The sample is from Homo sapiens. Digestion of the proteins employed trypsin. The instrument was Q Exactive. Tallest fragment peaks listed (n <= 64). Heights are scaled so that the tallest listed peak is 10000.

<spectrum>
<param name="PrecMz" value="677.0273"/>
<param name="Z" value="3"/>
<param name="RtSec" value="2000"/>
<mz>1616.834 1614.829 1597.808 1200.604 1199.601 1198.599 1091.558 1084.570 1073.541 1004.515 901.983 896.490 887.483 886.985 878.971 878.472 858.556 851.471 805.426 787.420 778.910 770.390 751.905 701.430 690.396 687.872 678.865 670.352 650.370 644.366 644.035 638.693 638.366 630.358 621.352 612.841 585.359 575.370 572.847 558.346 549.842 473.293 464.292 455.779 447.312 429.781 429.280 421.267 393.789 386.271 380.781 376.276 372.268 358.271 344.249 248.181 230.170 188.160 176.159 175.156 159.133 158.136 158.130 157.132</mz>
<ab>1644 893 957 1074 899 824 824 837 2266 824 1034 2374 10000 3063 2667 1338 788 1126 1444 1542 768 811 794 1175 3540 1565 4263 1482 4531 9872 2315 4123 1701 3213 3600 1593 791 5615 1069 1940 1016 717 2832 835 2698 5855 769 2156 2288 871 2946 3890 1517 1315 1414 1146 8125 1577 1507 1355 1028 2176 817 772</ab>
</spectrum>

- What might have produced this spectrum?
  * (tmt)-RK(tmt)DS(ph)AQDDQAK(tmt) (prob. 99%)

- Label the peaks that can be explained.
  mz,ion
376.276,y1
447.312,y2
575.370,y3
690.396,y4
805.426,y5
1004.515,y7
386.271,b1
372.268,b2 2+
858.556,b3
429.781,b3 2+
558.346,y3-NH3
787.420,y5-H2O
1073.541,y8-H3PO4
421.267,b3-NH3 2+
464.292,b4-H3PO4 2+
621.352,b7-H3PO4 2+
678.865,b8-H3PO4 2+
644.366,p-H3PO4 3+
473.293,K(tmt)D internal
230.170,tag ion

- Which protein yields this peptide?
  Protein flightless-1 homolog (FLII, Q13045), residues 433 to 443.

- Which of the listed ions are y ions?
  y1, y2, y3, y4, y5 and y7.

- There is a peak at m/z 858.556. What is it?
  m/z 858.556 corresponds to b3, i.e. the first 3 residues (RKD), charge 1+.

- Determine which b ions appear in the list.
  b1, b2 and b3.